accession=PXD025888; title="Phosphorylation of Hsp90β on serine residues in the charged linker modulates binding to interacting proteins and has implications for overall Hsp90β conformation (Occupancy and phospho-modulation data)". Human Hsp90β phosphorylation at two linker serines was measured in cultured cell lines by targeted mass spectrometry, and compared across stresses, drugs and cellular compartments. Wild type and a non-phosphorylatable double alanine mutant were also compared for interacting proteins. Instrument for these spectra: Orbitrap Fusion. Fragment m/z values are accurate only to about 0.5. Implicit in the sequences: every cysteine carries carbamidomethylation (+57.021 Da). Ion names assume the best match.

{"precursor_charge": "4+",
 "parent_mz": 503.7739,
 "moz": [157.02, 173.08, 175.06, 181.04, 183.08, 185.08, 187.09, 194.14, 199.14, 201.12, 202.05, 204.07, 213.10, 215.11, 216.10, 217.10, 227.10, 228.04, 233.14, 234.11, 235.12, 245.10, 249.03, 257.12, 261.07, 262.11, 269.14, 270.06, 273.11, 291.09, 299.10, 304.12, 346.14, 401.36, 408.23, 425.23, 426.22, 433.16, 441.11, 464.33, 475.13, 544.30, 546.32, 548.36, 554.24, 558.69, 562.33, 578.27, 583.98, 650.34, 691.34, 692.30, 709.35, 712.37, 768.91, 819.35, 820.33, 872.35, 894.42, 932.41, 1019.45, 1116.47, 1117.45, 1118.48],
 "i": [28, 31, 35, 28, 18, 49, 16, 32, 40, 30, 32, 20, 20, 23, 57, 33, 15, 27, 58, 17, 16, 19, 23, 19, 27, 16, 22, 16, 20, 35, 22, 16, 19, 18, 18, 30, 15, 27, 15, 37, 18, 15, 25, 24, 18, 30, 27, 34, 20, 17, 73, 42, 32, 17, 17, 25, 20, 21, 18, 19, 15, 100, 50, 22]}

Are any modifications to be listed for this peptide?
Yes, a heavy SILAC label on K8 and a heavy SILAC label on K17.

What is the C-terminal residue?
K, lysine.

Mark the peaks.
mz,ion
269.14,y2
425.23,y4
213.10,y4²⁺
562.33,y5
709.35,y6
1019.45,y8
1116.47,y9
558.69,y9²⁺
712.37,y12²⁺
768.91,y13²⁺
216.10,b2
408.23,y4-NH3
544.30,y5-H2O
691.34,y6-H2O
346.14,b3-NH3
872.35,y7 or b15²⁺
692.30,y6-H2O iso1
1117.45,y9 iso1

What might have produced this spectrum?
SQFLINGK(+8.01)PFYFHGVNK(+8.01) (99%)